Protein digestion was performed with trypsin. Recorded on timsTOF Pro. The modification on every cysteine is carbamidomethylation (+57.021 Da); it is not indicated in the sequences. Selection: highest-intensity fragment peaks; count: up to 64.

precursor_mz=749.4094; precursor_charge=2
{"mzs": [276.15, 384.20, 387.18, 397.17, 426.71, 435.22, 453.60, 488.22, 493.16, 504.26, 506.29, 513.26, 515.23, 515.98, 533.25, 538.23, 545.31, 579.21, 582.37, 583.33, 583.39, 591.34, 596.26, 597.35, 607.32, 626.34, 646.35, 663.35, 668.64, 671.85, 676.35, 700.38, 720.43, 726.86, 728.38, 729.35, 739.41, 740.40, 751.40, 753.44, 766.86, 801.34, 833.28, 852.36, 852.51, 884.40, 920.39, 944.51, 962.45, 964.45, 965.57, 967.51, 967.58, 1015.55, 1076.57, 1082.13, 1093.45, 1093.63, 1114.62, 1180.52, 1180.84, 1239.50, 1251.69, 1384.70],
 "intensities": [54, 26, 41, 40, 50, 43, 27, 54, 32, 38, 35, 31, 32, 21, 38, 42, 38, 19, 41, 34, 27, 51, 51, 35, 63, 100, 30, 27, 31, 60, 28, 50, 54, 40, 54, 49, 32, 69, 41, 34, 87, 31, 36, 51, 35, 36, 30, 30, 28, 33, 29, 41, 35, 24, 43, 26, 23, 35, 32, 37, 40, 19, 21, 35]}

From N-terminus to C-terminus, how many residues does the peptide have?
12 residues.

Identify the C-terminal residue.
Lysine, symbol K.

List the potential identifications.
VFHELILLQEEK 0.99

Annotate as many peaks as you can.
276.15  y2
384.20  b3
387.18  y3-H2O
515.23  y4-H2O
533.25  y4
626.34  y10^2+
646.35  y5
676.35  b11^2+
739.41  b6
740.40  precursor-H2O^2+
852.51  b7
965.57  b8
967.58  y8-H2O
1093.63  b9
1114.62  y9
1251.69  y10

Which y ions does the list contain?
y2, y4, y5, y9 and y10.

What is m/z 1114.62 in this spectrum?
m/z 1114.62 = y9; the last 9 residues (ELILLQEEK), charge 1+.

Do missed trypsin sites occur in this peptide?
The peptide contains none.